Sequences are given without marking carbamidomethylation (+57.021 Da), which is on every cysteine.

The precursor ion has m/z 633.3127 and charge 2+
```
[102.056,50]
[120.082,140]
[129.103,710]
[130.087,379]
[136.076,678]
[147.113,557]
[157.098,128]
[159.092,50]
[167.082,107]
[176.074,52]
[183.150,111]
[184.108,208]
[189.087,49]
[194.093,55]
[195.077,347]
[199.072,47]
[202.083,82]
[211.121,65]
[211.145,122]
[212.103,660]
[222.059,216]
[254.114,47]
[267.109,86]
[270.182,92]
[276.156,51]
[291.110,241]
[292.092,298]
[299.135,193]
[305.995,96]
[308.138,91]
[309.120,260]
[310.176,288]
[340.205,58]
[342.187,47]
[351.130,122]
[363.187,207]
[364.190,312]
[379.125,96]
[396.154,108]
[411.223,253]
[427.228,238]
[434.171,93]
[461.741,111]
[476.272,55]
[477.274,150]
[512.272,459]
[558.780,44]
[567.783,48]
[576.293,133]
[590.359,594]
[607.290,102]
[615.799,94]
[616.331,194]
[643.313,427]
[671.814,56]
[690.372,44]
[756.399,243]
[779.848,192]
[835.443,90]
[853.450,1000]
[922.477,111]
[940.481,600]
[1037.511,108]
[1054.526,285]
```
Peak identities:
853.45	y7
129.10	y1-H2O
136.08	Imm-Y
212.10	b2
940.48	y8
147.11	y1
512.27	y4
643.31	y5
130.09	y1-NH3
195.08	b2-NH3
310.18	y2
1054.53	y9
309.12	b3-NH3
411.22	y3
756.40	y6
427.23	y7++
184.11	a2
299.14	internal PNS
576.29	y10++
211.15	internal PL
183.15	internal PL-CO
922.48	y8-H2O
461.74	y8-H2O++
396.15	b4-NH3
308.14	b3-H2O
835.44	y7-H2O
202.08	internal NS
194.09	b2-H2O
567.78	y10-NH3++
342.19	internal PLM
Hits: {"NPNSPLMTTYK": "very strong, 99%"}
PTMs: none
Mass error: -1.0 ppm
Intensity explained: 67%
From protein: (R)-2-hydroxy-4-methylpentanoate CoA-transferase (hadA, Q5U921)
Residues: 229-239
Measured neutral mass: 1264.611 Da
Cleavage: one end was not made by the enzyme

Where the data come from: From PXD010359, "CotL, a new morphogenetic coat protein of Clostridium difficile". Origin (species): Clostridioides difficile 630. Recorded for this sample: strain: 630; material: spores; extract: total spore proteins, urea 8 M. The digestion used trypsin. Instrument: Q Exactive HF, HCD.